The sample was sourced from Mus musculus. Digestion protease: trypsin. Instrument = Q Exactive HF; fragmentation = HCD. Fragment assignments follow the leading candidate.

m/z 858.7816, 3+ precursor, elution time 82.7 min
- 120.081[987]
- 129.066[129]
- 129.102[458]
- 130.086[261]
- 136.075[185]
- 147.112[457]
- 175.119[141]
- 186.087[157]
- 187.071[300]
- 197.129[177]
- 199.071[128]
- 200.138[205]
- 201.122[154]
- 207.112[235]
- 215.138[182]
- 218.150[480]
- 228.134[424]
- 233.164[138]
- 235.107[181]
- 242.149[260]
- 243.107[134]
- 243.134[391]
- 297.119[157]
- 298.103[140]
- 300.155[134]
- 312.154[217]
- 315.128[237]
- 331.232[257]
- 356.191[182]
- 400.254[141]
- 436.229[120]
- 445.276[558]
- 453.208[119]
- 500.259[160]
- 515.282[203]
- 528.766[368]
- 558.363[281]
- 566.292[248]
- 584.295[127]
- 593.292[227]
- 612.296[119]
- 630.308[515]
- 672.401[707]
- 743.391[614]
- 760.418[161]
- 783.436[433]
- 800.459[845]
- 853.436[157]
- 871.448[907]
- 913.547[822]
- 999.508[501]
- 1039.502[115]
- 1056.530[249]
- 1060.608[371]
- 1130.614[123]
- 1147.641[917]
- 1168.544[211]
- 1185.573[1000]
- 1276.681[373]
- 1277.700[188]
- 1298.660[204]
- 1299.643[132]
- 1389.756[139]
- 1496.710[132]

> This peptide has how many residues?
Number of residues: 23.

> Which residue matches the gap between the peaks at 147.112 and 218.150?
A difference of 71.038 is observed; it matches alanine (A), residue mass 71.037.

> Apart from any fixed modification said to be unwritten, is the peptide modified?
No, none.

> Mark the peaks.
mz,ion
147.112,y1 +K
218.150,y2 +A
331.232,y3 +L
445.276,y4 +N
558.363,y5 +L
672.401,y6 +N
800.459,y7 +Q
913.547,y8 +I
1060.608,y9 +F
1147.641,y10 +S
1276.681,y11 +E
1389.756,y12 +L
400.254,b4
515.282,b5 +D
630.308,b6 +D
743.391,b7 +L
871.448,b8 +Q
436.229,b8^2
999.508,b9 +Q
500.259,b9^2
1056.530,b10 +G
528.766,b10^2
1185.573,b11 +E
593.292,b11^2
1298.660,b12 +L
129.102,y1-H2O
130.086,y1-NH3
200.138,y2-H2O
201.122,y2-NH3
783.436,y7-NH3
1130.614,y10-NH3
612.296,b6-H2O
853.436,b8-H2O
1039.502,b10-NH3
1168.544,b11-NH3
1496.710,b14-H2O
186.087,internal QG
187.071,internal GE
197.129,internal TI-H2O
207.112,internal SF-CO
215.138,internal TI
228.134,internal NL
235.107,internal SF
242.149,internal LQ
243.107,internal QN
243.134,internal EL
297.119,internal QGE-H2O
300.155,internal GEL
315.128,internal QGE
356.191,internal IQN
120.081,immonium F

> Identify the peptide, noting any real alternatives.
1. KGTIDDLQQGELESFIQNLNLAK (firm, 99%)

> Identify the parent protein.
CCAAT/enhancer-binding protein zeta (Cebpz, P53569), residues 73 to 95.

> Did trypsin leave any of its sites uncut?
Yes: after K1 (1 in all).

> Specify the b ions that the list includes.
b4, b5, b6, b7, b8, b9, b10, b11 and b12.

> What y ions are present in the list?
y1, y2, y3, y4, y5, y6, y7, y8, y9, y10, y11 and y12.